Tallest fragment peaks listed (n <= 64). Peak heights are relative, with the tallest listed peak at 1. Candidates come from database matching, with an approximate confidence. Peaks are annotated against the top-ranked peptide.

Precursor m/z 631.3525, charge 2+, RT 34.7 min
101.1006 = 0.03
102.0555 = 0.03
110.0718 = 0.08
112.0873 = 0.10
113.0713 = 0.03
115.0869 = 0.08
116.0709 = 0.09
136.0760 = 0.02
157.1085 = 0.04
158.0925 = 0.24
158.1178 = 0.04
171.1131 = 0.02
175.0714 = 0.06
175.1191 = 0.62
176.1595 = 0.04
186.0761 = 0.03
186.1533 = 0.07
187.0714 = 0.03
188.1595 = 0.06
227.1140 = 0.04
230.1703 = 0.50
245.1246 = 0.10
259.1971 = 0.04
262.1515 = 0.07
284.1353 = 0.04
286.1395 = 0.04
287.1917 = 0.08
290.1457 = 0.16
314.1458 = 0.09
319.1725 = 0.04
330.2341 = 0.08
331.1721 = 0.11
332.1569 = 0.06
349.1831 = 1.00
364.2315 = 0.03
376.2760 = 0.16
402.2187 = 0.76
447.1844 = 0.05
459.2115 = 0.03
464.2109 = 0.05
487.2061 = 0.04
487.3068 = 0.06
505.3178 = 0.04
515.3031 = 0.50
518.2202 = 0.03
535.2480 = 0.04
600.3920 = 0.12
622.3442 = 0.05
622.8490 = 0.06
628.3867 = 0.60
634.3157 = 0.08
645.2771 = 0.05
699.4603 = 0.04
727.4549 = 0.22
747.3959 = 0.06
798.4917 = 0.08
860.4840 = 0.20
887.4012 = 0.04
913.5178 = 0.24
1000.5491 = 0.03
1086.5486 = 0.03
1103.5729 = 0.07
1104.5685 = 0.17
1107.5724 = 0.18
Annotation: y1 +R (175.1191); y2 +S (262.1515); y3 +S (349.1831); y4 +D (464.2109); y5 +A (535.2480); y6 +V (634.3157); y7 +I (747.3959); y8 +L (860.4840); b1 +[+229.1629]-G (287.1917); b2 +D (402.2187); b3 +L (515.3031); b4 +I (628.3867); b5 +V (727.4549); b6 +A (798.4917); b7 +D (913.5178); b8 +S (1000.5491); y1-H2O (157.1085); y1-NH3 (158.0925); y2-NH3 (245.1246); y3-H2O (331.1721); y3-NH3 (332.1569); y4-NH3 (447.1844); y5-NH3 (518.2202); a1 (259.1971); a3 (487.3068); a4 (600.3920); a5 (699.4603); parent-H2O++ (622.3442); int(VA) (171.1131); int(SS) (175.0714); int(AD) (187.0714); int(VAD) (286.1395); Imm-R-NH3 (112.0873); whole tag (230.1703); parent-H2O++ isotope (622.8490)
ID: [+229.1629]-GDLIVADSSR
Conf.: almost certain
Modified residues: a TMT 6/10/11-plex tag on the N-terminus
Molecular formula: C50[13C]4H93N14[15N]O19
Monoisotopic mass: 1260.6877 Da
Mass error: +2.2 ppm
Intensity explained: 77%
Cleavages seen: 9 of 9
Source protein: E3 ubiquitin-protein ligase TRIM32 (Trim32, Q8CH72)
Protein's organism: Mus musculus

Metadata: The sample originates from Mus musculus. Sample details: strain: C57BL/6 background; material: tibialis anterior muscle; health: mixed: healthy and Duchenne muscular dystrophy models; time: 80 weeks of age; multiplexed genotypes: wild type, mdx, mdx52 (3 mice each); fraction: IEF fraction 17. Cleavage enzyme: trypsin. Instrument used: Q Exactive. Fragmentation used: HCD.